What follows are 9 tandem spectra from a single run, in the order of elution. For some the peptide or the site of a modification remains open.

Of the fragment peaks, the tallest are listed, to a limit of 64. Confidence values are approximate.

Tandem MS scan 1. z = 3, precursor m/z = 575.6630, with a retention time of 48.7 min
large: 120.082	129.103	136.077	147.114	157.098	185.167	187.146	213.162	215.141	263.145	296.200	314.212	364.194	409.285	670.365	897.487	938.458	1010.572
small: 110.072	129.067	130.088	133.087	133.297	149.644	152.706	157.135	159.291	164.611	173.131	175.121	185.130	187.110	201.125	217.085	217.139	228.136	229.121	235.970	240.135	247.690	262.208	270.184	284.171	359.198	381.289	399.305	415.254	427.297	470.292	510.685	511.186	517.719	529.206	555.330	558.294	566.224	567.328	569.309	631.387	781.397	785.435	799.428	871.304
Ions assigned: y1 = 147.114, y2 = 284.171, y5 = 555.330, y6 = 670.365, y8 = 897.487, y9 = 1010.572, b2 = 157.098, y1-NH3 = 130.088, y7-NH3 = 781.397, a2 = 129.103, TVI-H2O internal = 296.200, TVI internal = 314.212, GSLT internal = 359.198, immonium H = 110.072
Interpretation: GVGSLTTVIVQN(deam)GTLHK
Confidence in the match: fairly confident
Lower-ranked matches: none
Modified residues: deamidation on N12
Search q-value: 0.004
Order not fixed by the main ion series: G1-V2, G3-V8, V10-Q11, G13-L15

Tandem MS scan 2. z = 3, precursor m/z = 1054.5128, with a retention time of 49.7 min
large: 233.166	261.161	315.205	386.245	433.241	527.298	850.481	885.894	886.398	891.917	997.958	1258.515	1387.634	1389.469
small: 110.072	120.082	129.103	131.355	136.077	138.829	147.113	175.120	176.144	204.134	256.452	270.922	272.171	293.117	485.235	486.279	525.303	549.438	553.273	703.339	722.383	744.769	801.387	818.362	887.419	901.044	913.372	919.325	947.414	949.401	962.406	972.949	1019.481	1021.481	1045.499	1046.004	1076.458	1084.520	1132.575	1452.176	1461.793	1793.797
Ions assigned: y1 = 147.113, y2 = 204.134, y4 = 433.241, y9 = 1019.481, y10 = 1132.575, y15++ = 801.387, b2 = 261.161, b4 = 553.273, y1-H2O = 129.103, y8-NH3 = 887.419, a2 = 233.166, LDQQ internal = 485.235, immonium H = 110.072, immonium F = 120.082, immonium Y = 136.077
Interpretation: FLYEVTQIHDQGQGPNNSLDQQSQTQGK via the M+1 peak
Confidence in the match: doubtful
Lower-ranked matches: FLYEVTQIHDQGQGPN(deam)NSLDQQSQTQGK - doubtful; FLYEVTQIHDQGQ(deam)GPNNSLDQQSQTQGK - doubtful; FLYEVTQIHDQGQGPNN(deam)SLDQQSQTQGK - doubtful

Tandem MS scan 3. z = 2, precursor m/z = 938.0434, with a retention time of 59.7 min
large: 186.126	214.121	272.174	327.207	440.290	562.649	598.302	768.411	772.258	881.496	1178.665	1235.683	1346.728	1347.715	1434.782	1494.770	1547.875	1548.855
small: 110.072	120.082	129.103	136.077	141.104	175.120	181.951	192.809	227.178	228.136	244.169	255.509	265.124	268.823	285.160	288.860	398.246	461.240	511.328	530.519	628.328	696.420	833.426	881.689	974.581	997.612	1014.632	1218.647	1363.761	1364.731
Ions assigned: y4 = 461.240, y5 = 598.302, y7 = 768.411, y8 = 881.496, y11 = 1178.665, y12 = 1235.683, y13 = 1363.761, y14 = 1434.782, y15 = 1547.875, b2 = 214.121, b3 = 327.207, b4 = 440.290, b5 = 511.328, b7 = 696.420, y1-H2O = 129.103, y12-NH3 = 1218.647, y13-NH3 = 1346.728, a2 = 186.126, IL internal = 227.178, immonium H = 110.072
Interpretation: NVILAQGPSLIGIHANEK via the M+1 peak
Confidence in the match: confident
Lower-ranked matches: none
Modified residues: none
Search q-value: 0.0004
Order not fixed by the main ion series: N1-V2, P8-L10, G12-I13, A15-K18

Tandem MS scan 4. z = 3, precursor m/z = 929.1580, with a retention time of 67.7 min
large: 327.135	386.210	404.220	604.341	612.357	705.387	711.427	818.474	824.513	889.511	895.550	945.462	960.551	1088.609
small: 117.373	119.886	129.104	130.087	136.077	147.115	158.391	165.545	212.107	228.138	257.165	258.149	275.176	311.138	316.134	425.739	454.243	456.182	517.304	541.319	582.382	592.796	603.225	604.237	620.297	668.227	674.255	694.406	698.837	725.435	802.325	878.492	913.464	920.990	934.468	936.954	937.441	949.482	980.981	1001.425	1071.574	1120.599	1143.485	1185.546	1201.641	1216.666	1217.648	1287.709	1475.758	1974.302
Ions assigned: y1 = 147.115, y2 = 275.176, y3 = 404.220, y4 = 517.304, y5 = 604.341, y6 = 705.387, y7 = 818.474, y8 = 889.511, y9 = 960.551, y10 = 1088.609, y11 = 1216.666, y12 = 1287.709, y17++ = 945.462, y18++ = 980.981, b5 = 541.319, b6 = 612.357, b7 = 711.427, b8 = 824.513, b9 = 895.550, y1-H2O = 129.104, y1-NH3 = 130.087, y2-H2O = 257.165, y2-NH3 = 258.149, y3-H2O = 386.210, y17-CH4SO++ = 913.464, y17-NH3++ = 936.954, b7-NH3 = 694.406, PN internal = 212.107, NL internal = 228.138, PND internal = 327.135, PNDE internal = 456.182, PNDEM(ox)A internal = 674.255
Interpretation: KNNLAAVLAPNDEM(ox)AQQAAITSIEQK via the M+1 peak
Confidence in the match: confident
Lower-ranked matches: none
Modified residues: oxidation on M14
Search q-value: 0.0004
Order not fixed by the main ion series: K1-A5, P10-M14

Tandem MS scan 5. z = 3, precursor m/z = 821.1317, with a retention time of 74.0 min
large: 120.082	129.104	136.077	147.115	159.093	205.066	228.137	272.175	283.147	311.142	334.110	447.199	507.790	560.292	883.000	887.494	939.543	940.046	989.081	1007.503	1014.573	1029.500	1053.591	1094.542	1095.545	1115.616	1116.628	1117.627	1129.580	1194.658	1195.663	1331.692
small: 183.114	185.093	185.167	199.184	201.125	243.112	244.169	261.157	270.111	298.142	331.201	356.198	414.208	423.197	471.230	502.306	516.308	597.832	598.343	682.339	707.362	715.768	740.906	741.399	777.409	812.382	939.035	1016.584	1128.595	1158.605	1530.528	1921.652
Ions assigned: y1 = 147.115, y2 = 261.157, y4 = 502.306, y9 = 1014.573, y9++ = 507.790, y10 = 1115.616, y13++ = 740.906, y17++ = 939.035, b2 = 228.137, b3 = 356.198, b10 = 1117.627, y1-H2O = 129.104, y17++ iso1 = 939.543, y17++ iso2 = 940.046, y10 iso1 = 1116.628
Interpretation: INQEVIIVAHDLTPSQTVQLNK via the M+1 peak
Confidence in the match: fairly confident
Lower-ranked matches: none
Modified residues: none
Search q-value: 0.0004
Order not fixed by the main ion series: I1-N2, E4-V5, I6-A9, D11-L12, P14-V18, Q19-L20

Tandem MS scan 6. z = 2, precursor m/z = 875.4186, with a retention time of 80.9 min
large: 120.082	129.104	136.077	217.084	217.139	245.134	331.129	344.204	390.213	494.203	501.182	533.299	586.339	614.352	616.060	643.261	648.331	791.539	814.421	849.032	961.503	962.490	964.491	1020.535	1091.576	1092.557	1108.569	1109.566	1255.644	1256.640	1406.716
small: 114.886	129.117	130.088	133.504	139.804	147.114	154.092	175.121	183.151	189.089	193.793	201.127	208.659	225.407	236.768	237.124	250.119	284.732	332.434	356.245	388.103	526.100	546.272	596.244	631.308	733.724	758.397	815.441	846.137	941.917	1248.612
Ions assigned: y1 = 175.121, y3 = 390.213, y5 = 586.339, y7 = 814.421, y8 = 961.503, y9 = 1108.569, y10 = 1255.644, b2 = 217.084, b3 = 331.129, y9-NH3++ = 546.272, a2 = 189.089, immonium F = 120.082, immonium Y = 136.077, y9 iso1 = 1109.566, y10 iso1 = 1256.640
Interpretation: SENYFFFNNPVNTR via the M+1 peak
Confidence in the match: confident
Lower-ranked matches: none
Modified residues: none
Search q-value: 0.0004
Order not fixed by the main ion series: S1-E2, P10-V11, N12-T13

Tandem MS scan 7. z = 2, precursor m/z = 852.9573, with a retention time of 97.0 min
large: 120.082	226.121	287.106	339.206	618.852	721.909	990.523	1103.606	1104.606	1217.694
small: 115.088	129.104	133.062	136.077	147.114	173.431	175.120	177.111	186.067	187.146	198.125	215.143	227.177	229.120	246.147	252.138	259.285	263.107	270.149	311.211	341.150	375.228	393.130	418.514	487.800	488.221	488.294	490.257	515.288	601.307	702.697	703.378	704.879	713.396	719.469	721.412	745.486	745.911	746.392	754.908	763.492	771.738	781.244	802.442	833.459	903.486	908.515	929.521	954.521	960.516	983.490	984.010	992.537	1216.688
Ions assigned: y1 = 147.114, y3 = 375.228, y4 = 490.257, y6 = 703.378, y8 = 903.486, y9 = 990.523, y10 = 1103.606, y11 = 1216.688, y13++ = 721.412, b2 = 263.107, b4 = 488.221, b5 = 601.307, y1-H2O = 129.104, PQI internal = 339.206, DPQ internal = 341.150, immonium F = 120.082, y13++ iso1 = 721.909, y10 iso1 = 1104.606, y11 iso1 = 1217.694
Interpretation: FDPQILSSLNVDDLK via the M+1 peak
Confidence in the match: confident
Lower-ranked matches: none
Modified residues: none
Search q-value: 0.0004
Order not fixed by the main ion series: F1-D2, P3-Q4, S8-L9, N10-V11, D13-L14

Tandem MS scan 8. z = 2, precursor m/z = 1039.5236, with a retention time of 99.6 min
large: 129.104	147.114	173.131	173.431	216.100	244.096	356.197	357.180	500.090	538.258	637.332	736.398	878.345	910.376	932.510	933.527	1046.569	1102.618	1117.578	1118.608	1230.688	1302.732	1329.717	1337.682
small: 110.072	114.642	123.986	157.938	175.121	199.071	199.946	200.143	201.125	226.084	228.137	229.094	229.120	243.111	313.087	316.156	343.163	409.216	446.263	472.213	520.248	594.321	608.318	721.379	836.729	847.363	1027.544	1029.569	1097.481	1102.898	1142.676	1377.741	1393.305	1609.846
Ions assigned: y1 = 147.114, y3 = 409.216, y4 = 538.258, y5 = 637.332, y6 = 736.398, y8 = 932.510, y9 = 1046.569, y10 = 1117.578, y11 = 1230.688, y12 = 1377.741, b2 = 244.096, b3 = 357.180, b4 = 472.213, b7 = 847.363, y1-H2O = 129.104, y4-H2O = 520.248, b2-H2O = 226.084, a2 = 216.100, IDN internal = 343.163
Interpretation: NEIDNNFLANPVVVEFDK via the M+1 peak
Confidence in the match: tentative
Lower-ranked matches: NEIDNN(deam)FLANPVVVEFDK - doubtful; NEIDN(deam)NFLANPVVVEFDK - doubtful

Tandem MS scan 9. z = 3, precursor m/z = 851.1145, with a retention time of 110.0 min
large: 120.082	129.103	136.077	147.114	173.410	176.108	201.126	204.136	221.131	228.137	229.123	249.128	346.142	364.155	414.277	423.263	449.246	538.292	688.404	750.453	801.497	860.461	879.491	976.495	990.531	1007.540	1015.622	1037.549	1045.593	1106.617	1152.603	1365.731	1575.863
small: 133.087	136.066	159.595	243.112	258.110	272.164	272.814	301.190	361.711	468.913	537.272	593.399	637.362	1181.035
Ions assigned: y1 = 147.114, y3 = 423.263, y4 = 538.292, y5 = 637.362, y6 = 750.453, y7 = 879.491, y8 = 1007.540, y9 = 1106.617, y18++ = 1037.549, b2 = 249.128, b3 = 364.155, b9 = 976.495, b10++ = 537.272, y1-H2O = 129.103, y8-NH3 = 990.531, b3-H2O = 346.142, a2 = 221.131, VQ internal = 228.137, AGN internal = 243.112, QE internal = 258.110, immonium F = 120.082, immonium Y = 136.077
Interpretation: FTDIAGNKEPIEEVQELVDYLK via the M+1 peak
Confidence in the match: confident
Lower-ranked matches: none
Modified residues: none
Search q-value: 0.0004
Order not fixed by the main ion series: F1-T2, A5-E9, I11-E13, Y20-L21

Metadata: Enzyme: trypsin. Data were collected with HCD fragmentation on Orbitrap Fusion.